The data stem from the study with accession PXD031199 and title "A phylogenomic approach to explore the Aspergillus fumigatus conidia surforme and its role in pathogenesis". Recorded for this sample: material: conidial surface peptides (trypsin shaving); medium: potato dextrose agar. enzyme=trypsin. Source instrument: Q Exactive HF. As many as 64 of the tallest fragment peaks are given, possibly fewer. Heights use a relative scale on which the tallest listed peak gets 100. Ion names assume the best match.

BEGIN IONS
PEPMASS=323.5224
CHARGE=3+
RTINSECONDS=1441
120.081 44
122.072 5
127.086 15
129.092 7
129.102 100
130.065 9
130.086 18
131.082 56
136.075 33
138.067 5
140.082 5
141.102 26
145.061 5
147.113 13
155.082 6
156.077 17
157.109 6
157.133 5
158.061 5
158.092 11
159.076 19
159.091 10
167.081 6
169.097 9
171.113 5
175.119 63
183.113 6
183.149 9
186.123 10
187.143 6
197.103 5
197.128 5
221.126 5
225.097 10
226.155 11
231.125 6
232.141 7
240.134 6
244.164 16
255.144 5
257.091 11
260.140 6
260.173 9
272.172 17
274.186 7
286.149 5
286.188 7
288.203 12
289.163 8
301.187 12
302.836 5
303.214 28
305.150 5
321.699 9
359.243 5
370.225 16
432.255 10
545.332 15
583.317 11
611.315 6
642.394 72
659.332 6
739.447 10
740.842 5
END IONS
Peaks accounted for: 175.12 = y1, 303.21 = y2, 432.26 = y3, 545.33 = y4, 642.39 = y5, 321.70 = y5^2+, 739.45 = y6, 370.23 = y6^2+, 159.08 = b2, 157.11 = y1-18, 158.09 = y1-17, 286.19 = y2-17, 131.08 = a2, 240.13 = int. AAP
Match: SAAPPLEKR
Confidence in the match: 99%
Lower-ranked matches: -
Modifications: none
Chemical formula: C42H73N13O13
Theoretical neutral mass: 967.5451 Da
Backbone bonds with an ion: 7 of 8
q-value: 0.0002
Precursor neutral mass: 967.545 Da
Order taken from the database: S1-A2